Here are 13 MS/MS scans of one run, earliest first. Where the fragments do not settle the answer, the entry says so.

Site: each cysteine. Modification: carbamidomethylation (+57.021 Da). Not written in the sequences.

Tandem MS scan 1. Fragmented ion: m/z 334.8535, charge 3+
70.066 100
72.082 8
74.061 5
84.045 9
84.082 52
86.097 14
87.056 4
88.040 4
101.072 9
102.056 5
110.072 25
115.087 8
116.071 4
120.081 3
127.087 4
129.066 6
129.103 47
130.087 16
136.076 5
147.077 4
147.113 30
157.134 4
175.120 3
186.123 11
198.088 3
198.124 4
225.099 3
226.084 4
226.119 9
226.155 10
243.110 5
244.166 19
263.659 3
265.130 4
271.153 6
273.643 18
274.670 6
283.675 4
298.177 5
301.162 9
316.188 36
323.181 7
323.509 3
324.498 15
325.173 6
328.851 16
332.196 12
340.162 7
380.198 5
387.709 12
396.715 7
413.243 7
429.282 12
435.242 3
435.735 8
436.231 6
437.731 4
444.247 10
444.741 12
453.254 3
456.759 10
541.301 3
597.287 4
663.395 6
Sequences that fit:
  PQNPHGKPK	99%
Peak identities:
| m/z | ion |
|---|---|
| 147.113 | y1 |
| 74.061 | y1++ |
| 244.166 | y2 |
| 429.282 | y4 |
| 283.675 | y5++ |
| 663.395 | y6 |
| 453.254 | y8++ |
| 226.119 | b2 |
| 340.162 | b3 |
| 380.198 | b7++ |
| 129.103 | y1-H2O |
| 130.087 | y1-NH3 |
| 226.155 | y2-H2O |
| 444.741 | y8-NH3++ |
| 198.124 | a2 |
| 328.851 | precursor-H2O+++ |
| 186.123 | internal GK |
| 243.110 | internal QN |
| 323.181 | internal HGK |
| 70.066 | P immonium |
| 84.045 | Q-NH3 immonium |
| 84.082 | K-NH3 immonium |
| 87.056 | N immonium |
| 101.072 | Q immonium |
| 110.072 | H immonium |

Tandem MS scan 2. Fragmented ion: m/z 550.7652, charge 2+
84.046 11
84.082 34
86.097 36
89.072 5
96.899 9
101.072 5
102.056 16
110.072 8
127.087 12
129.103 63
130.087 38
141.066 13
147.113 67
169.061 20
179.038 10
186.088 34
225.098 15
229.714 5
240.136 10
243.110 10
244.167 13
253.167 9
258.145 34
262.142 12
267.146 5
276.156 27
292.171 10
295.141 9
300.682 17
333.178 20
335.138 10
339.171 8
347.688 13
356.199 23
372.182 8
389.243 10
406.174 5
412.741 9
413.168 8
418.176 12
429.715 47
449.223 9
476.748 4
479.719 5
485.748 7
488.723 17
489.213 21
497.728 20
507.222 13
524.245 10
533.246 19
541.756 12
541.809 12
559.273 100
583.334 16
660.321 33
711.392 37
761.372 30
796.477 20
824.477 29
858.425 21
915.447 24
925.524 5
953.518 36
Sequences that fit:
  ANGPTTPEADK	99%
Peak identities:
| m/z | ion |
|---|---|
| 147.113 | y1 |
| 262.142 | y2 |
| 333.178 | y3 |
| 559.273 | y5 |
| 660.321 | y6 |
| 761.372 | y7 |
| 858.425 | y8 |
| 429.715 | y8++ |
| 915.447 | y9 |
| 186.088 | b2 |
| 243.110 | b3 |
| 129.103 | y1-H2O |
| 130.087 | y1-NH3 |
| 372.182 | y7-H2O++ |
| 449.223 | y9-H2O++ |
| 169.061 | b2-NH3 |
| 225.098 | b3-H2O |
| 524.245 | b6-H2O |
| 541.756 | precursor-H2O++ |
| 413.168 | internal PEAD |
| 84.046 | E-H2O immonium |
| 84.082 | K-NH3 immonium |
| 102.056 | E immonium |

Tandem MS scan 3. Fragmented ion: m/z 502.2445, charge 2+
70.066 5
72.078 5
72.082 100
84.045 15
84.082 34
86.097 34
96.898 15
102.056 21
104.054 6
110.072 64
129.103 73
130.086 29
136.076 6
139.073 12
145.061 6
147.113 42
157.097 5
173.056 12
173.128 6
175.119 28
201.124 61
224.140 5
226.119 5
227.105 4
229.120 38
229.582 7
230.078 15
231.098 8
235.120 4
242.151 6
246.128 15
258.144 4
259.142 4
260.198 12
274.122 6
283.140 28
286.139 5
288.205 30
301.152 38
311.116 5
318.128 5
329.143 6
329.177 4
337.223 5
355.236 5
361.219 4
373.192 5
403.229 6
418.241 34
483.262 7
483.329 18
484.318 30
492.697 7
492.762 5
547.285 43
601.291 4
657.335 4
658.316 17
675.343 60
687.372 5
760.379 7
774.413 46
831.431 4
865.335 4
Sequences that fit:
  GN(deam)GVQEGSVR	98%
Peak identities:
| m/z | ion |
|---|---|
| 175.119 | y1 |
| 361.219 | y3 |
| 418.241 | y4 |
| 547.285 | y5 |
| 675.343 | y6 |
| 774.413 | y7 |
| 831.431 | y8 |
| 173.056 | b2 |
| 230.078 | b3 |
| 329.143 | b4 |
| 657.335 | y6-H2O |
| 658.316 | y6-NH3 |
| 145.061 | a2 |
| 301.152 | a4 |
| 72.082 | V immonium |
| 84.045 | E-H2O immonium |
| 102.056 | E immonium |

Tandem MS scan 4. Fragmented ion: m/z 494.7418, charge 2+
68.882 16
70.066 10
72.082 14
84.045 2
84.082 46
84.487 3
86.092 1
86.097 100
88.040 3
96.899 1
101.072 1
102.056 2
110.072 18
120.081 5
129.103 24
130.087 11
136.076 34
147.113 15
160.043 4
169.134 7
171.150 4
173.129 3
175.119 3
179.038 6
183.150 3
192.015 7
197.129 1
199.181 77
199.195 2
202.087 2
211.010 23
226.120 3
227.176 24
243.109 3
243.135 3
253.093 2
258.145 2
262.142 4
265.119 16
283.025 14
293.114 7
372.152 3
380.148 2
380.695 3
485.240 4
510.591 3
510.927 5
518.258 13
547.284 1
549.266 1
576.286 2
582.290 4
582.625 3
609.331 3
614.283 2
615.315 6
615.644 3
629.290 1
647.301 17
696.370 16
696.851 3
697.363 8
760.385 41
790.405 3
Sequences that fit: unidentified

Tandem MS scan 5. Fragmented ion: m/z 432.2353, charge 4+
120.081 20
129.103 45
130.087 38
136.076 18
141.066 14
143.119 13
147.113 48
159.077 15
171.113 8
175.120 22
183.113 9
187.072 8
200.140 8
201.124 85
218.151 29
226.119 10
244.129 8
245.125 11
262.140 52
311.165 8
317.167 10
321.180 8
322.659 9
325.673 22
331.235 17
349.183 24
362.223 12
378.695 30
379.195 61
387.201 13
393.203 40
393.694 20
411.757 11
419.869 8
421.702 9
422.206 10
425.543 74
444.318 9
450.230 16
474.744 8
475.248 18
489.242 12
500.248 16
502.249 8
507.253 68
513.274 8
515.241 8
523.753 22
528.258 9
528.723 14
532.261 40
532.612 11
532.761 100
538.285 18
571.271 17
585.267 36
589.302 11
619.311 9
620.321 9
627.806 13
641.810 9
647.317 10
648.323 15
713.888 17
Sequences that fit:
  LGETYKD(-h2o)HENIIIAK	50%
  LGET(-h2o)YKDHENIIIAK	15%
  LGETYKDHE(-h2o)NIIIAK	15%
Peak identities (first sequence):
| m/z | ion |
|---|---|
| 147.113 | y1 |
| 218.151 | y2 |
| 331.235 | y3 |
| 444.318 | y4 |
| 713.888 | y12++ |
| 538.285 | y14+++ |
| 171.113 | b2 |
| 585.267 | b10++ |
| 641.810 | b11++ |
| 129.103 | y1-H2O |
| 130.087 | y1-NH3 |
| 200.140 | y2-H2O |
| 201.124 | y2-NH3 |
| 143.119 | a2 |
| 136.076 | Y immonium |

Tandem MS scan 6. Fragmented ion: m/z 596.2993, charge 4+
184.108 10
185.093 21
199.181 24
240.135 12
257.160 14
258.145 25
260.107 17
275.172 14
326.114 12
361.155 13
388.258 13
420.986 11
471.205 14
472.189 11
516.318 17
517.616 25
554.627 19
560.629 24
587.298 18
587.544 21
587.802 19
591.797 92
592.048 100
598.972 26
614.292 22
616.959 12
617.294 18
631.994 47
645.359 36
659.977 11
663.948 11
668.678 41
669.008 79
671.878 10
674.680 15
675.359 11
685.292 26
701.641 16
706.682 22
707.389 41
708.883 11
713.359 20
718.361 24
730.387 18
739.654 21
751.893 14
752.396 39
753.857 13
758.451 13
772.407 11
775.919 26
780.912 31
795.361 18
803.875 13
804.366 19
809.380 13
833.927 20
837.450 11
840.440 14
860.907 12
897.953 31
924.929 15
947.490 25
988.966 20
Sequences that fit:
  QTMQVDEHARPQ(deam)TTLEQLQK	95%
Peak identities:
| m/z | ion |
|---|---|
| 275.172 | y2 |
| 388.258 | y3 |
| 516.318 | y4 |
| 645.359 | y5 |
| 671.878 | y11++ |
| 707.389 | y12++ |
| 775.919 | y13++ |
| 517.616 | y13+++ |
| 840.440 | y14++ |
| 560.629 | y14+++ |
| 897.953 | y15++ |
| 598.972 | y15+++ |
| 947.490 | y16++ |
| 631.994 | y16+++ |
| 674.680 | y17+++ |
| 718.361 | y18+++ |
| 361.155 | b3 |
| 257.160 | y2-H2O |
| 258.145 | y2-NH3 |
| 471.205 | b4-H2O |
| 472.189 | b4-NH3 |
| 685.292 | b6-H2O |
| 803.875 | b14-H2O++ |
| 804.366 | b14-NH3++ |
| 860.907 | b15-NH3++ |
| 924.929 | b16-H2O++ |
| 988.966 | b17-H2O++ |
| 591.797 | precursor-H2O++++ |
| 592.048 | precursor-NH3++++ |
| 260.107 | internal MQ |

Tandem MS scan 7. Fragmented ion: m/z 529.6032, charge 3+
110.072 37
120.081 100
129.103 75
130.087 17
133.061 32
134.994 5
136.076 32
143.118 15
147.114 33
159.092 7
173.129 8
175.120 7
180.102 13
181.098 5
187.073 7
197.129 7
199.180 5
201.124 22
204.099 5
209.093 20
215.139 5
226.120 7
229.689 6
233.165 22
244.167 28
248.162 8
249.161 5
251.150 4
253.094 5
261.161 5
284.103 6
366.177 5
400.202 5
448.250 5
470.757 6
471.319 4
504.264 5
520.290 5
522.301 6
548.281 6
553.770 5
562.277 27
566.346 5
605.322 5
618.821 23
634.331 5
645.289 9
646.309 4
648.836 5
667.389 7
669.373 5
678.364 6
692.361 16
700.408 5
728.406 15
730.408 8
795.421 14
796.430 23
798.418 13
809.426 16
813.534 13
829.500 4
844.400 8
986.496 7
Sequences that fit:
  GRDSTQLLDHLFAN	80%
Peak identities:
| m/z | ion |
|---|---|
| 133.061 | y1 |
| 204.099 | y2 |
| 645.289 | b6 |
| 986.496 | b9 |
| 562.277 | b10++ |
| 618.821 | b11++ |
| 692.361 | b12++ |
| 187.073 | y2-NH3 |
| 553.770 | b10-NH3++ |
| 366.177 | internal LDH |
| 110.072 | H immonium |
| 120.081 | F immonium |

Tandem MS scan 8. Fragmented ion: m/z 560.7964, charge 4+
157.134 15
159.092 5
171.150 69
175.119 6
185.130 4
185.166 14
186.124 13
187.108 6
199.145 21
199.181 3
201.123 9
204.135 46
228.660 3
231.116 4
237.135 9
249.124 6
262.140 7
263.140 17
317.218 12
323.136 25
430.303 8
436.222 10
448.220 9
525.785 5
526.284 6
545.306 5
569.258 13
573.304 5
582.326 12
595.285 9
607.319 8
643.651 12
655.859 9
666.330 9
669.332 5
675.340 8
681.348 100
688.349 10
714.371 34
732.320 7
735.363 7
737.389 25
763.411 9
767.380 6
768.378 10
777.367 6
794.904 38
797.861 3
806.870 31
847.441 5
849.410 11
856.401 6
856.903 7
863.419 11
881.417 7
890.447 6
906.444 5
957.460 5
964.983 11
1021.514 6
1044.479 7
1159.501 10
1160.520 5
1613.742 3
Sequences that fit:
  VVLD(-h2o)DKDYFLFRDSDILGK	45%
  VVLDD(-h2o)KDYFLFRDSDILGK	40%
Peak identities (first sequence):
| m/z | ion |
|---|---|
| 204.135 | y2 |
| 317.218 | y3 |
| 430.303 | y4 |
| 525.785 | y9++ |
| 582.326 | y10++ |
| 655.859 | y11++ |
| 737.389 | y12++ |
| 794.904 | y13++ |
| 964.983 | y16++ |
| 643.651 | y16+++ |
| 1021.514 | y17++ |
| 681.348 | y17+++ |
| 714.371 | y18+++ |
| 199.145 | b2 |
| 186.124 | y2-H2O |
| 187.108 | y2-NH3 |
| 171.150 | a2 |
| 526.284 | y9++ M+1 |

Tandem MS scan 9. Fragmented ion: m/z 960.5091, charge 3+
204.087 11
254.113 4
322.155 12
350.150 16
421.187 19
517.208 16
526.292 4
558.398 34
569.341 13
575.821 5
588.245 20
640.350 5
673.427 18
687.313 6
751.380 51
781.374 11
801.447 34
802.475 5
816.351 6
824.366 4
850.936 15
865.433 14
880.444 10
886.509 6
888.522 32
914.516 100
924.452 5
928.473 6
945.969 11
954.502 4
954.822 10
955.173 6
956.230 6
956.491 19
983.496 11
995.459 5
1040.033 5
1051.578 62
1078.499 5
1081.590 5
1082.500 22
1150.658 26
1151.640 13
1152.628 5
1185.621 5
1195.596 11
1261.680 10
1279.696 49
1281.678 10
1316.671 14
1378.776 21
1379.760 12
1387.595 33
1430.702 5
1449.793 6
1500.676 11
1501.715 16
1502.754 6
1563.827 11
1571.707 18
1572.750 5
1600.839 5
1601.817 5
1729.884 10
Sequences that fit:
  ADRIITMLPSSMNAVEVYSGAN(deam)GILKK	98%
Peak identities:
| m/z | ion |
|---|---|
| 558.398 | y5 |
| 673.427 | y6 |
| 888.522 | y9 |
| 1051.578 | y10 |
| 526.292 | y10++ |
| 1150.658 | y11 |
| 575.821 | y11++ |
| 1279.696 | y12 |
| 640.350 | y12++ |
| 1378.776 | y13 |
| 1449.793 | y14 |
| 1563.827 | y15 |
| 983.496 | y19++ |
| 569.341 | b5 |
| 914.516 | b8 |
| 1185.621 | b11 |
| 1316.671 | b12 |
| 1430.702 | b13 |
| 751.380 | b14++ |
| 1600.839 | b15 |
| 1729.884 | b16 |
| 865.433 | b16++ |
| 1040.033 | b19++ |
| 1261.680 | y12-H2O |
| 1081.590 | b10-NH3 |
| 954.502 | precursor-H2O+++ |
| 954.822 | precursor-NH3+++ |
| 517.208 | internal PSSMN |
| 588.245 | internal PSSMNA |

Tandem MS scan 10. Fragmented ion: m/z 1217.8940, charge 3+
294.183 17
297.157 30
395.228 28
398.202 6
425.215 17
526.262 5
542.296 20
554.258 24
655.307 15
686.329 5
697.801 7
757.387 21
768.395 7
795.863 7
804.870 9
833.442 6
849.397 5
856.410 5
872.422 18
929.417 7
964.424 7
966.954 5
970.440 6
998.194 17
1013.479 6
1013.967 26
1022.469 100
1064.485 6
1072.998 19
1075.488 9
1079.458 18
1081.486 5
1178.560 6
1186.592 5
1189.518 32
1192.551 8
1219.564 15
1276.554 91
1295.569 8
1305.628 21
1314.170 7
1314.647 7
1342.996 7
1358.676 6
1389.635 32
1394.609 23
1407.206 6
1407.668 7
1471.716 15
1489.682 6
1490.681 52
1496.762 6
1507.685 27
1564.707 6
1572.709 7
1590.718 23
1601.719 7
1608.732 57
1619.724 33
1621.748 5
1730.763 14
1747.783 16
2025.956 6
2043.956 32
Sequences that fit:
  EALKDEYDDLSDLTPAQQETLSDW(ox)DSQFTFK	75%
Peak identities:
| m/z | ion |
|---|---|
| 294.183 | y2 |
| 395.228 | y3 |
| 542.296 | y4 |
| 757.387 | y6 |
| 872.422 | y7 |
| 1189.518 | y9 |
| 1276.554 | y10 |
| 1389.635 | y11 |
| 1490.681 | y12 |
| 1619.724 | y13 |
| 1747.783 | y14 |
| 2043.956 | y17 |
| 1022.469 | y17++ |
| 1072.998 | y18++ |
| 686.329 | b6 |
| 849.397 | b7 |
| 964.424 | b8 |
| 1079.458 | b9 |
| 1192.551 | b10 |
| 1394.609 | b12 |
| 697.801 | b12++ |
| 1507.685 | b13 |
| 1608.732 | b14 |
| 804.870 | b14++ |
| 1081.486 | b19++ |
| 1601.719 | y13-H2O |
| 1730.763 | y14-NH3 |
| 929.417 | y15-H2O++ |
| 2025.956 | y17-H2O |
| 1013.479 | y17-H2O++ |
| 1013.967 | y17-NH3++ |
| 1064.485 | y18-NH3++ |
| 1489.682 | b13-H2O |
| 1590.718 | b14-H2O |
| 795.863 | b14-H2O++ |
| 297.157 | internal PAQ |
| 398.202 | internal TPAQ |
| 425.215 | internal PAQQ |
| 554.258 | internal PAQQE |
| 655.307 | internal PAQQET |

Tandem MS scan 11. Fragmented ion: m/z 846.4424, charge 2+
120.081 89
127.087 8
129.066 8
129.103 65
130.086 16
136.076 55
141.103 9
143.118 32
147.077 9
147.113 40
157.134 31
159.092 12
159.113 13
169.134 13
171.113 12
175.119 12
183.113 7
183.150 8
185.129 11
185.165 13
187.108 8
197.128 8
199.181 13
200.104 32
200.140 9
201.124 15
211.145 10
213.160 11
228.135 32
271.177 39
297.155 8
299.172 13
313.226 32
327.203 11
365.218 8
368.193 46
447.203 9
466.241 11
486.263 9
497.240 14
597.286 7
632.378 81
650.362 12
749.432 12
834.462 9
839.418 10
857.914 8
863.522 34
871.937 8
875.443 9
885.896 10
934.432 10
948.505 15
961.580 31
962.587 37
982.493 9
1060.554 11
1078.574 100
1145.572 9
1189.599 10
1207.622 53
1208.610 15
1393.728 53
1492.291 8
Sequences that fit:
  AAGVSVEPFW(ox)PGLFAK	75%
Peak identities:
| m/z | ion |
|---|---|
| 147.113 | y1 |
| 365.218 | y3 |
| 632.378 | y6 |
| 834.462 | y7 |
| 1078.574 | y9 |
| 1207.622 | y10 |
| 1393.728 | y12 |
| 200.104 | b3 |
| 299.172 | b4 |
| 129.103 | y1-H2O |
| 130.086 | y1-NH3 |
| 200.140 | y2-H2O |
| 201.124 | y2-NH3 |
| 1189.599 | y10-H2O |
| 368.193 | b5-H2O |
| 271.177 | a4 |
| 129.066 | internal AG |
| 143.118 | internal GL-CO |
| 159.113 | internal VS-CO |
| 171.113 | internal GL |
| 187.108 | internal VS |
| 228.135 | internal AGV |
| 447.203 | internal PFW(ox) |
| 120.081 | F immonium |
| 159.092 | W immonium |

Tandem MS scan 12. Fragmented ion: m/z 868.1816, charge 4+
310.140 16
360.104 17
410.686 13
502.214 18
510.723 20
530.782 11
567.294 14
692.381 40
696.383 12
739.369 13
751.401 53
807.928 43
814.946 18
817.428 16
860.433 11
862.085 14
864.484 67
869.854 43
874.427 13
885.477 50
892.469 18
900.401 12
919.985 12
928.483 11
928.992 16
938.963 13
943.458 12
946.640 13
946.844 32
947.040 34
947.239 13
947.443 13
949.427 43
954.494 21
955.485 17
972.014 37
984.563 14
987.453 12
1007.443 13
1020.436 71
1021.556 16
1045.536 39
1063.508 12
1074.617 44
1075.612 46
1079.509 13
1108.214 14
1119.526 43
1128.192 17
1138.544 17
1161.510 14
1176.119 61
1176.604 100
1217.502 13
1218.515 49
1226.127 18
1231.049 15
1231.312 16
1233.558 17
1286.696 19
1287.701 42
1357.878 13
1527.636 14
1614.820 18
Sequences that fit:
  YRQ(deam)ENQEAVGGFFSQIGELYVVHHLWAYK	40%
  YRQENQ(deam)EAVGGFFSQIGELYVVHHLWAYK	25%
  YRQEN(deam)QEAVGGFFSQIGELYVVHHLWAYK	20%
Peak identities (first sequence):
| m/z | ion |
|---|---|
| 567.294 | y4 |
| 817.428 | y6 |
| 954.494 | y7 |
| 1614.820 | y13 |
| 807.928 | y13++ |
| 864.484 | y14++ |
| 928.483 | y15++ |
| 972.014 | y16++ |
| 1045.536 | y17++ |
| 1176.119 | y20++ |
| 410.686 | b6++ |
| 1020.436 | b8 |
| 510.723 | b8++ |
| 1119.526 | b9 |
| 1233.558 | b11 |
| 919.985 | y15-NH3++ |
| 502.214 | b8-NH3++ |
| 928.992 | y15++ M+1 |

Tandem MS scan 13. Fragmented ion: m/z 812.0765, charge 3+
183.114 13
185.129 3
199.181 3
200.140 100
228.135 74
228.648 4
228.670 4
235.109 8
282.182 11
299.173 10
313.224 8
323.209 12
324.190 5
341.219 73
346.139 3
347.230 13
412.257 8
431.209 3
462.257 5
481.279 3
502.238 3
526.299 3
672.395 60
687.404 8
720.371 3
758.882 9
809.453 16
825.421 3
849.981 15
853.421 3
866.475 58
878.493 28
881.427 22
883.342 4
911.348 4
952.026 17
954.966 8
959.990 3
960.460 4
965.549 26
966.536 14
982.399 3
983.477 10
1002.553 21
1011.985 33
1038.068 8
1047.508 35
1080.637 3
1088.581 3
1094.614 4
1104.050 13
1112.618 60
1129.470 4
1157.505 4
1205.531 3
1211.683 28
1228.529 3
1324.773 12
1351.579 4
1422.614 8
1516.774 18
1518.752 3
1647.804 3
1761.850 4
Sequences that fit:
  NLLAGGFGGM(diox)CLVFVGHPLDTVK	85%
Peak identities:
| m/z | ion |
|---|---|
| 347.230 | y3 |
| 462.257 | y4 |
| 672.395 | y6 |
| 809.453 | y7 |
| 866.475 | y8 |
| 965.549 | y9 |
| 1112.618 | y10 |
| 1211.683 | y11 |
| 1324.773 | y12 |
| 1647.804 | y14 |
| 1761.850 | y16 |
| 881.427 | y16++ |
| 954.966 | y17++ |
| 983.477 | y18++ |
| 1011.985 | y19++ |
| 1047.508 | y20++ |
| 1104.050 | y21++ |
| 228.135 | b2 |
| 341.219 | b3 |
| 412.257 | b4 |
| 526.299 | b6 |
| 1094.614 | y10-H2O |
| 323.209 | b3-H2O |
| 324.190 | b3-NH3 |
| 1205.531 | b12-H2O |
| 200.140 | a2 |
| 313.224 | a3 |
| 185.129 | internal LA |
| 299.173 | internal LAGG |

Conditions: The biological source of the sample is Mus musculus. Sample conditions: material: primary hepatocytes; genotype: liver-specific Cluh knockout. Cleavage enzyme: trypsin. Instrument used: Q Exactive. Fragmentation used: HCD.